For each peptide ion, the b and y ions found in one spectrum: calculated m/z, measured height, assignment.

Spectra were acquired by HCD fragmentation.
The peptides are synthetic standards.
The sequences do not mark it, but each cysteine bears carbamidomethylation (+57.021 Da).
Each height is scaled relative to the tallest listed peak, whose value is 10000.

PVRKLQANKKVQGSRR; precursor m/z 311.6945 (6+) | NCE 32
351.704|10000[y6++]  415.751|6001[y7++]  302.170|5098[y5++]  175.119|4399[y1]  238.140|2700[y4++]  479.799|2000[y8++]  353.230|1801[b3]  475.274|1100[y4]
481.325|900[b4]  603.332|900[y5]  358.216|800[y9+++]  297.708|600[b5++]  197.128|500[b2]  241.166|500[b4++]  536.820|500[y9++]  331.220|400[y2]
381.895|400[y10+++]  397.256|400[b7++]  209.630|300[y3++]  361.737|300[b6++]  572.339|300[y10++]  702.401|300[y6]  277.503|200[y7+++]  320.202|200[y8+++]
594.409|200[b5]  722.467|200[b6]

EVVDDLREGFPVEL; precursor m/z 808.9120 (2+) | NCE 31
1160.558|10000[b10]  457.266|6665[y4]  229.118|5269[b2]  1356.679|2581[b12]  1388.706|2258[y12]  261.145|2151[y2]  1289.637|1827[y11]  1013.490|1613[b9]
132.102|1505[y1]  1059.583|1290[y9]  827.426|968[b7]  946.499|968[y8]  1174.610|968[y10]  1257.611|968[b11]  604.334|860[y5]  629.309|753[b11++]
328.187|538[b3]  507.249|430[b9++]  956.468|430[b8]  360.213|323[y3]  580.783|323[b10++]  1485.722|323[b13]  443.214|215[b4]

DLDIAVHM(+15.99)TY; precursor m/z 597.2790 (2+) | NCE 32
344.145|10000[b3]  229.118|7998[b2]  567.223|6201[y4]  737.329|4600[y6]  965.440|3301[y8]  182.081|2300[y1]  666.292|1899[y5]  850.413|1899[y7]
430.164|1200[y3]  457.229|900[b4]  528.266|900[b5]  283.129|400[y2]  764.394|400[b7]  911.429|300[b8]  1012.477|300[b9]  425.710|200[y7++]
456.218|200[b8++]

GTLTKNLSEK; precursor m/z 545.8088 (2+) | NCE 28
466.774|10000[y8++]  819.457|9399[y7]  718.409|5200[y6]  590.314|4500[y5]  147.113|4099[y1]  410.232|3201[y7++]  517.298|2900[y9++]  932.541|2900[y8]
363.187|2200[y3]  159.076|2100[b2]  373.208|2100[b4]  276.155|1500[y2]  944.505|1500[b9]  728.430|1000[b7]  476.271|900[y4]  815.462|800[b8]
272.160|600[b3]  615.346|600[b6]  359.708|400[y6++]  501.303|300[b5]  408.235|100[b8++]

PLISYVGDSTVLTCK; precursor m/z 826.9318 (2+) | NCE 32
211.144|10000[b2]  980.472|3000[y9]  408.191|2200[y3]  521.275|2200[y4]  1329.635|2000[y12]  324.228|1899[b3]  1079.540|1899[y10]  307.143|1700[y2]
411.260|1100[b4]  808.423|1000[y7]  1242.604|900[y11]  1442.720|900[y13]  574.324|600[b5]  620.344|600[y5]  923.450|500[y8]  673.392|400[b6]
147.113|300[y1]  721.391|300[y6]  845.440|100[b8]  1555.804|100[y14]

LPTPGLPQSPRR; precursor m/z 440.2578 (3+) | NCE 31
504.291|10000[y9++]  554.815|2200[y10++]  370.712|1500[y6++]  455.764|1400[y8++]  603.341|1100[y11++]  211.144|800[b2]  175.119|500[y1]  740.416|500[y6]
427.254|300[y7++]  312.192|200[b3]  428.273|100[y3]  515.305|100[y4]

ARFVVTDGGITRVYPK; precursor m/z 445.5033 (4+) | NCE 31
474.282|10000[b4]  244.166|5400[y2]  495.790|5000[y9++]  603.828|4199[y11++]  553.304|4099[y10++]  573.351|3999[b5]  375.214|2600[b3]  147.113|1899[y1]
228.146|1100[b2]  467.279|1100[y8++]  763.446|1100[y6]  382.227|700[y6++]  407.229|700[y3]  337.703|600[b6++]  990.573|600[y9]  438.769|400[y7++]
653.362|300[y12++]  674.398|300[b6]  876.530|300[y7]  933.552|300[y8]  458.261|200[b13+++]  662.398|200[y5]  1105.600|200[y10]  789.425|100[b7]